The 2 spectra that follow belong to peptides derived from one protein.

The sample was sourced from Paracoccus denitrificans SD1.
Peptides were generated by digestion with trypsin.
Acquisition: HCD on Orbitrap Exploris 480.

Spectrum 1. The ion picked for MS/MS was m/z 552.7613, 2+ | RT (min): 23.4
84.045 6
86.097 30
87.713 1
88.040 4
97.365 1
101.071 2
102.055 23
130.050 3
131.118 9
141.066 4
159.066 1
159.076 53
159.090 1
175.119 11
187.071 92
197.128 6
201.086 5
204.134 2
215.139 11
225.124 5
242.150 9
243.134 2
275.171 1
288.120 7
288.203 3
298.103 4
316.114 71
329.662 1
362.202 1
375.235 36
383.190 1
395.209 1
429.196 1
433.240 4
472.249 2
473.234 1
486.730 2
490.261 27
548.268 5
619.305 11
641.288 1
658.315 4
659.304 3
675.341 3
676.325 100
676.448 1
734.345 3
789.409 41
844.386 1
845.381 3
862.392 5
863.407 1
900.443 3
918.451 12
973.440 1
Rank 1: DAEIGEN[Deamidated]SIR, 0.99
Peak assignments:
mz,ion
84.045,imm E-H2O
86.097,imm L/I
88.040,a1
102.055,imm E
159.076,a2
175.119,y1
187.071,b2
201.086,internal-AE
215.139,internal-EI-CO
225.124,internal-EI-H2O
243.134,internal-EI
288.120,a3
288.203,y2
298.103,b3-H2O
316.114,b3
329.662,y6-H2O++
375.235,y3
395.209,y7++
429.196,b4
472.249,y4-H2O
473.234,y4-NH3
490.261,y4
619.305,y5
658.315,y6-H2O
659.304,y6-NH3
676.325,y6
789.409,y7
900.443,y8-H2O
918.451,y8

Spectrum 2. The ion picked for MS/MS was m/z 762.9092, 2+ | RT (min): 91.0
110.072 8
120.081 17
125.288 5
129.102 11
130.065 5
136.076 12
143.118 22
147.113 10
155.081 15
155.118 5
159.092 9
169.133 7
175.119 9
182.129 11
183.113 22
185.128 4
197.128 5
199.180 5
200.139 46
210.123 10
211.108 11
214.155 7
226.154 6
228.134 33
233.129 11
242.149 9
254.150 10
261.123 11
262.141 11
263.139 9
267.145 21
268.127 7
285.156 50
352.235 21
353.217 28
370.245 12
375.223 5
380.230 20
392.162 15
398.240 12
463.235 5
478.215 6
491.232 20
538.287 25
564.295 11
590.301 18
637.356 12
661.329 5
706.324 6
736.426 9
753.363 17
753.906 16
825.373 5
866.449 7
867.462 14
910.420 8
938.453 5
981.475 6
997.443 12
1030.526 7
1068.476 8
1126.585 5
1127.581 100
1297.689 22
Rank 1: QVGIPYMVVYLN[Deamidated]K, 0.99
Peak assignments:
mz,ion
129.102,y1-H2O
136.076,imm Y
147.113,y1
200.139,a2
210.123,b2-H2O
211.108,b2-NH3
228.134,b2
233.129,internal-PY-CO
261.123,internal-PY
262.141,y2
263.139,internal-VY
267.145,b3-H2O
268.127,b3-NH3
285.156,b3
370.245,a4
375.223,y3
380.230,b4-H2O
392.162,internal-PYM
398.240,b4
491.232,internal-PYMV
538.287,y4
564.295,y9++
590.301,internal-PYMVV
637.356,y5
736.426,y6
753.363,internal-PYMVVY
753.906,prec-H2O++
867.462,y7
1030.526,y8
1127.581,y9
1297.689,y11

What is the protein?
Elongation factor Tu (tuf1, A1B002).

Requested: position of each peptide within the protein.
QVGIPYMVVYLNK (120-132), DAEIGENSIR (178-187).

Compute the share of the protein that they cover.
The peptides include 23 of the 391 residues of the protein (6%).